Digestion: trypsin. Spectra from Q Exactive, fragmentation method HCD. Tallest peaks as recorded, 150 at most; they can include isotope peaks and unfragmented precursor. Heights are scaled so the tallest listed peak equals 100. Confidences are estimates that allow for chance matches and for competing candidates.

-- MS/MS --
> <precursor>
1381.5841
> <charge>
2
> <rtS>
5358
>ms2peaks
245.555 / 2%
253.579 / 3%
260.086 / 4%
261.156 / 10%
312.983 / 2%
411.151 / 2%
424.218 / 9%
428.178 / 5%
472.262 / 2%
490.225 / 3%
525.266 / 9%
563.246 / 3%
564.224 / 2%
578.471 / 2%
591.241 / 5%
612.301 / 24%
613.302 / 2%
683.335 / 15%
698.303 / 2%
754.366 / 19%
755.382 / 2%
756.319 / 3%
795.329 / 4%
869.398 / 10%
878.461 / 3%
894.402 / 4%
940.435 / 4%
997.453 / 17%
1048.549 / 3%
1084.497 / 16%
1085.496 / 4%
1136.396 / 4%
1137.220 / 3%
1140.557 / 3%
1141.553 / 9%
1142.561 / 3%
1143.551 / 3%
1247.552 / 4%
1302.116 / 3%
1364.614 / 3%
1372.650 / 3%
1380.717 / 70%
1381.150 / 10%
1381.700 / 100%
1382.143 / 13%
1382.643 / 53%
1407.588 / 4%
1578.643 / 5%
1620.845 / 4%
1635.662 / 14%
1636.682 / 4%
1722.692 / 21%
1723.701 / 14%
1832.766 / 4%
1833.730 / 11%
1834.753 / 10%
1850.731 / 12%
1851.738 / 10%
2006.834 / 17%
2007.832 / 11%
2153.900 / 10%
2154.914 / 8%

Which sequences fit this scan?
* SDGYSVFGVQSGGNC[Carbamidomethyl]YSGADAASTYNK (prob. 0.99)

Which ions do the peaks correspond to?
y2 = 261.156 | y3 = 424.218 | y4 = 525.266 | y5 = 612.301 | y6 = 683.335 | y7 = 754.366 | y8 = 869.398 | y9 = 940.435 | y10 = 997.453 | y11 = 1084.497 | y12 = 1247.552 | y13 = 1407.588 | y15 = 1578.643 | y16 = 1635.662 | y17 = 1722.692 | y18 = 1850.731 | y20 = 2006.834 | y21 = 2153.900 | b3 = 260.086 | b7 = 756.319 | y18-H2O = 1832.766 | y18-NH3 = 1833.730 | b6-H2O = 591.241 | b8-H2O = 795.329 | b9-H2O = 894.402 | y5 isotope = 613.302 | y11 isotope = 1085.496 | y17 isotope = 1723.701 | y18 isotope = 1851.738 | y20 isotope = 2007.832 | y21 isotope = 2154.914

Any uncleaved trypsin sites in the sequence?
Missed sites: 0.

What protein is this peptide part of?
WSC domain-containing protein (NEMVEDRAFT_v1g217904, A7SV14), residues 140 to 166.

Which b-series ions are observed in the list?
b3 and b7.